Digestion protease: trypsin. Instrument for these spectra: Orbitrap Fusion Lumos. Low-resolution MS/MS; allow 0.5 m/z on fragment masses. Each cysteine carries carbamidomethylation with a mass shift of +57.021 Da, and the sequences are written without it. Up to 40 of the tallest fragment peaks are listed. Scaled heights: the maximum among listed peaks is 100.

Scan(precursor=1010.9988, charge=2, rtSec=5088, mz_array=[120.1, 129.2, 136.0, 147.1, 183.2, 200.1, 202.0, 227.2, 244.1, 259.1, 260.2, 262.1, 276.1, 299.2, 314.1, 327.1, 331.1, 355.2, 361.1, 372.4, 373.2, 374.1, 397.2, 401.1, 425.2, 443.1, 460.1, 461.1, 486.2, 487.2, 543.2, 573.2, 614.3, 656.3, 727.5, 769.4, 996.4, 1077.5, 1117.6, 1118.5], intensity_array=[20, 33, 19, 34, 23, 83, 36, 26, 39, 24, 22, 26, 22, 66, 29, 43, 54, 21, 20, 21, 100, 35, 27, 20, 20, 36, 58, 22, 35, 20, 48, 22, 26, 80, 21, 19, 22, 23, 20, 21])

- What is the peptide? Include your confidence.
  SNEEIEAMFQDIKLPEK, probability 0.99

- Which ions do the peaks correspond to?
  147.1 (y1) | 276.1 (y2) | 373.2 (y3) | 486.2 (y4) | 614.3 (y5) | 727.5 (y6) | 1117.6 (y9) | 202.0 (b2) | 331.1 (b3) | 460.1 (b4) | 573.2 (b5) | 129.2 (y1-H2O) | 259.1 (y2-NH3) | 355.2 (y3-H2O) | 314.1 (b3-NH3) | 443.1 (b4-NH3) | 120.1 (immonium F) | 374.1 (y3 M+1) | 461.1 (b4 M+1)